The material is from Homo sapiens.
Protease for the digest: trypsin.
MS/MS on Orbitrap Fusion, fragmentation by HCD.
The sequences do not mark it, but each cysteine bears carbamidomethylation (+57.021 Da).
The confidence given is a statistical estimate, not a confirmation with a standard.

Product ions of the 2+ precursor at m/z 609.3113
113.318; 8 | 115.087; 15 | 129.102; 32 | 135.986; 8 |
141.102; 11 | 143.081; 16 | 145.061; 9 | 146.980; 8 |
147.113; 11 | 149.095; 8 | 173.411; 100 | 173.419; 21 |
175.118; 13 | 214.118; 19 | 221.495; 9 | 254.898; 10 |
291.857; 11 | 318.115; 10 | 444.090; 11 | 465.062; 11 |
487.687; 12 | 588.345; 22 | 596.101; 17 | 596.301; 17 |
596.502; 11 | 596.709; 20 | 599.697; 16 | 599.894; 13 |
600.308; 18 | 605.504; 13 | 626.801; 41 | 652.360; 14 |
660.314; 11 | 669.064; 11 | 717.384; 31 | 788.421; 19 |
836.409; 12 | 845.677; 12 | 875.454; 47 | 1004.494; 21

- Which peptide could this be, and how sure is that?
  AAAESAEAQTIR
Assignment confidence: near certain, 99%

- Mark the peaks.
  115.087: a2, 143.081: b2, 175.118: y1, 214.118: b3, 588.345: y5, 600.308: precursor-18^2, 717.384: y6, 788.421: y7, 875.454: y8, 1004.494: y9

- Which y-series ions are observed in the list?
  y1, y5, y6, y7, y8 and y9.

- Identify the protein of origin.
  TOX high mobility group box family member 3 (TOX3, O15405), residues 330 to 341.

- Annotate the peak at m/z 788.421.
  The annotation at m/z 788.421 is y7, which stands for the last 7 residues (AEAQTIR), charge 1+.

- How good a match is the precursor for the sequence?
  The error is +2.7 ppm, given a calculated m/z of 609.3097.